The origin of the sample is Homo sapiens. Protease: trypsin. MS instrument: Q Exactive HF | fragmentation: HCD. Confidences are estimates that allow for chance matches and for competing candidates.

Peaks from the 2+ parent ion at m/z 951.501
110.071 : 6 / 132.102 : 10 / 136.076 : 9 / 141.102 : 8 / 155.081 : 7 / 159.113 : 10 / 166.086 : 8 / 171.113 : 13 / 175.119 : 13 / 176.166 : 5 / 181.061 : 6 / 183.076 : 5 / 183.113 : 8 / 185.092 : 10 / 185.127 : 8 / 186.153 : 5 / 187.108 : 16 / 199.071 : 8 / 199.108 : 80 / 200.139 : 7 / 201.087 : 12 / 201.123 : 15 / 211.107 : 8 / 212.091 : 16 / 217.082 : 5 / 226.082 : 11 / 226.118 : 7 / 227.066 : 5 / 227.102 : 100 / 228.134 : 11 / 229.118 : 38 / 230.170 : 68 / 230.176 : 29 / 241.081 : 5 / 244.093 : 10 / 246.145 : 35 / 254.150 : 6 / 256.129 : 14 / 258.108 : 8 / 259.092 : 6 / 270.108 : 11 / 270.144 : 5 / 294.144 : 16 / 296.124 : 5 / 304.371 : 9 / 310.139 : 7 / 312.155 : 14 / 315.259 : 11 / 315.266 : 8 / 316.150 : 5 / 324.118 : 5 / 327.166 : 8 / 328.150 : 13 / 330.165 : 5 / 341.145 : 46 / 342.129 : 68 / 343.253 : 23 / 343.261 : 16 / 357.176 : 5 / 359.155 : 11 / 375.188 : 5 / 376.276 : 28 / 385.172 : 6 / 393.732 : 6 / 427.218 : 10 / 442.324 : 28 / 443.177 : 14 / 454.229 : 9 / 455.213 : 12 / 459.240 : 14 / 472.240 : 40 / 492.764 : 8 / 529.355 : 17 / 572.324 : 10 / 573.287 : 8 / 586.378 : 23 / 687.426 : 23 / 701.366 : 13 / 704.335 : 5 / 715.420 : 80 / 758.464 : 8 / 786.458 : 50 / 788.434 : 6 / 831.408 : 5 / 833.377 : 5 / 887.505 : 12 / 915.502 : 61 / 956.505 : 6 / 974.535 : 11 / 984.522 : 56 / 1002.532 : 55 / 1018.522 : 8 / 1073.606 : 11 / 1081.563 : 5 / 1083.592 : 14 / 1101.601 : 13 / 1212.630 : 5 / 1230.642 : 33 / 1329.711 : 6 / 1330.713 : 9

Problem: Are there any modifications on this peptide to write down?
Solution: Yes; a TMT 6/10/11-plex tag on the N-terminus.

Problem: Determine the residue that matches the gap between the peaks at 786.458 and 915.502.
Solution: Gap: 129.044 | Match: glutamate (E) | Residue mass: 129.043

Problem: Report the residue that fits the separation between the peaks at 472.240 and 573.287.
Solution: Delta = 101.047; match: threonine (T) (residue mass 101.048).

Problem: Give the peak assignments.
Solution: 132.10 y1, 228.13 y2-H2O, 229.12 y2-NH3, 230.17 tag ion, 246.15 y2, 258.11 internal GEA, 310.14 internal TPE-H2O, 312.16 internal EVT-H2O, 315.26 a1, 316.15 internal ESV, 328.15 internal TPE, 330.17 internal EVT, 341.15 internal PEN, 343.25 b1, 357.18 y3-H2O, 375.19 y3, 427.22 internal EVTP, 442.32 b2, 454.23 y4-H2O, 455.21 y4-NH3, 472.24 y4, 529.36 b3, 573.29 y5, 586.38 b4, 687.43 a5, 715.42 b5, 758.46 a6, 786.46 b6, 887.51 a7, 915.50 b7, 974.54 a8, 984.52 b8-H2O, 1002.53 b8, 1073.61 a9, 1083.59 b9-H2O, 1101.60 b9, 1212.63 b10-H2O, 1230.64 b10, 1329.71 b11, 1330.71 b11 M+1

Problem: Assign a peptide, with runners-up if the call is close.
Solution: [TMT6plex]-IVSGEAESVEVTPENL
Estimated probability: 0.99

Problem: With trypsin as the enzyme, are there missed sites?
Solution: It has none.

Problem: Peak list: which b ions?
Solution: b1, b2, b3, b4, b5, b6, b7, b8, b9, b10 and b11.